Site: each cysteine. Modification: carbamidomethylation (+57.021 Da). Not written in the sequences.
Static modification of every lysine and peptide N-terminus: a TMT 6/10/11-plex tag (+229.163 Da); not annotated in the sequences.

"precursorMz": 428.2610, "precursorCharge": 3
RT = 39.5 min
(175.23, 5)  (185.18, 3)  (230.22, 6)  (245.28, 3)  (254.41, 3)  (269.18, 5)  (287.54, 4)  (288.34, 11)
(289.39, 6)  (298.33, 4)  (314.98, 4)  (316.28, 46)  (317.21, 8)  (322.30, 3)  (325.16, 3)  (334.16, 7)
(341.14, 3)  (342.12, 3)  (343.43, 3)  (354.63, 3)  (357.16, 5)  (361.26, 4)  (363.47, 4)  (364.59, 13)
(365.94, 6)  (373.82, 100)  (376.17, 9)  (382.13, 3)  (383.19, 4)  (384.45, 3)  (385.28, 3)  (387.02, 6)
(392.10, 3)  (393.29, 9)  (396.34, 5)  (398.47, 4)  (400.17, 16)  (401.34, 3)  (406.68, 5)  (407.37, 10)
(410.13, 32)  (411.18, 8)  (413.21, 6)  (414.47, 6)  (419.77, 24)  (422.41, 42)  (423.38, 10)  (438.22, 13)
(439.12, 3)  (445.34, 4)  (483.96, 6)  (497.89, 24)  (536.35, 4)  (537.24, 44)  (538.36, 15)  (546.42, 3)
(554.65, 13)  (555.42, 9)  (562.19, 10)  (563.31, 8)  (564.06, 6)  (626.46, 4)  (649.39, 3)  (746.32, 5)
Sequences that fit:
  AHVPSWK [probable]
Modifications: only the fixed ones; Elemental formula: C55[13C]8H97N13[15N]2O13; Theoretical neutral mass: 1281.7599 Da; Precursor error: +1.0 ppm; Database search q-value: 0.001; Species: Homo sapiens; Measured neutral mass: 1281.761 Da; Stretches of unproven order: A1-H2
Ions assigned:
373.82	y4^2+
376.17	y1
410.13	a2
422.41	parent-H2O^3+
438.22	b2
439.12	b2 iso1
537.24	b3
538.36	b3 iso1
562.19	y2
649.39	y3
746.32	y4

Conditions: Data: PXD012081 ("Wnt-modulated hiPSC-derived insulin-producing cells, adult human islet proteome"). Source species: Homo sapiens. Sample conditions: run type: fraction series; material: hiPSC-derived pancreatic endocrine cells and adult pancreatic islets (mixed in TMT pool); extract: basic pH reversed-phase peptide fraction. Proteins were subjected to digestion with trypsin. Mass spectrometer Orbitrap Fusion, fragmentation CID. Fragment tolerance: 0.5 m/z.